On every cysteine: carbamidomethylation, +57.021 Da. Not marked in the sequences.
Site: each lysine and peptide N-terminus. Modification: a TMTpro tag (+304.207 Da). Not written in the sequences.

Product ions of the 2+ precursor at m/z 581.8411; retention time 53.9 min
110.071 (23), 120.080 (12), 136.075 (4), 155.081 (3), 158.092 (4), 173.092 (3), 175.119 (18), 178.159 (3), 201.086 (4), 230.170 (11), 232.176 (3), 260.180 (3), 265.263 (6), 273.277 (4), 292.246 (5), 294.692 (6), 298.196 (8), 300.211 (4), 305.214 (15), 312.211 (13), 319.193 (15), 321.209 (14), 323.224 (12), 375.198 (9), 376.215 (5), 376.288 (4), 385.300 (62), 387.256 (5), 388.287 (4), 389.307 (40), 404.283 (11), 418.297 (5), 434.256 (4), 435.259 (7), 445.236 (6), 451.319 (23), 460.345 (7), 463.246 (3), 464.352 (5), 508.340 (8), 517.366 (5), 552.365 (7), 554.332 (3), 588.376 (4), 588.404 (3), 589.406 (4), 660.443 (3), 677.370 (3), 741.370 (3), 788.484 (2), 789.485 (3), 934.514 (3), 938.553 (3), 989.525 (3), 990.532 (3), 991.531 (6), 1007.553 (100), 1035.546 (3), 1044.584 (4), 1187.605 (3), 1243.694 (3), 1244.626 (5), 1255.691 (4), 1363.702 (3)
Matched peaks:
- 158.092: y1-NH3
- 175.119: y1
- 305.214: intact tag
- 375.198: y3
- 376.288: a1
- 404.283: b1
- 517.366: b2
- 588.404: b3
- 788.484: b5
First choice: VLAAEAER
P(correct): 90%
Modified residues: only the fixed ones
Formula: C44[13C]7H88N12[15N]2O16
Error: -0.2 ppm
Explained intensity: 12%
Backbone bonds with an ion: 5 of 7
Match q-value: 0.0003
Source protein: General transcription factor II-I (Gtf2i, Q9ESZ8)

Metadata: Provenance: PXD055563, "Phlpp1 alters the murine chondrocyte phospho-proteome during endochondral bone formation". The sample was sourced from Mus musculus. Sample details: material: chondrocytes; extract: total protein (unenriched); fraction: 11. The digesting enzyme was trypsin. The spectra were recorded on Orbitrap Fusion Lumos.